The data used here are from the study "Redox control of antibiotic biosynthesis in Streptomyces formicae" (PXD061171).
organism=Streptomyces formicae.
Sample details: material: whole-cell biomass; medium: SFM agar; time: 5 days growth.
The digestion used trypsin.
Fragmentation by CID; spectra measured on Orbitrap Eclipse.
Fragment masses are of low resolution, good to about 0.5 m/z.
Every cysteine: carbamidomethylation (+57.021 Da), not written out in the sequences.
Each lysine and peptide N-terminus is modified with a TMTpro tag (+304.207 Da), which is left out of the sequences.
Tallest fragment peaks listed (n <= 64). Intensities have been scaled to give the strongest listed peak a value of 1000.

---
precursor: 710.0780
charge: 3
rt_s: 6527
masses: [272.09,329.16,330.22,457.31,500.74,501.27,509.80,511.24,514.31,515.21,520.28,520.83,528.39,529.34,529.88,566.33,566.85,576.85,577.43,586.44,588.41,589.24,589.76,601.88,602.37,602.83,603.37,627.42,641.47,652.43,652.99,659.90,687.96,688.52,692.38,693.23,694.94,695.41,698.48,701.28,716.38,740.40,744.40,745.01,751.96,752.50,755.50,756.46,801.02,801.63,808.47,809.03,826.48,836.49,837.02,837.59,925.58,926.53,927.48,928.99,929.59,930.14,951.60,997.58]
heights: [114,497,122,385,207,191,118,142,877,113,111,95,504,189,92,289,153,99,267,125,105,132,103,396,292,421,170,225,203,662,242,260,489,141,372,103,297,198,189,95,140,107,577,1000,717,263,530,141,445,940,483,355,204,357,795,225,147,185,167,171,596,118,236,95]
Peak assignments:
ion	m/z
y2	272.09
y3	329.16
y4	457.31
y5	528.39
y5 13C	529.34
b9²⁺	566.33
b10²⁺	601.88
y6	641.47
b11²⁺	694.94
y7	740.40
b12²⁺	744.40
b13²⁺	801.02
b14²⁺	836.49
y8	926.53
b16²⁺	928.99
y9	997.58
Best candidate: GVSVAQTAIAWVLAQGPR
P(correct): 0.90
Modifications: only the fixed ones
Monoisotopic mass: 2127.2125 Da
Share of listed intensity explained: 26%
Source protein: Aldo-keto reductase (KY5_2601, A0A291Q7E4)
Residues the ladder does not order: G1-I9, P17-R18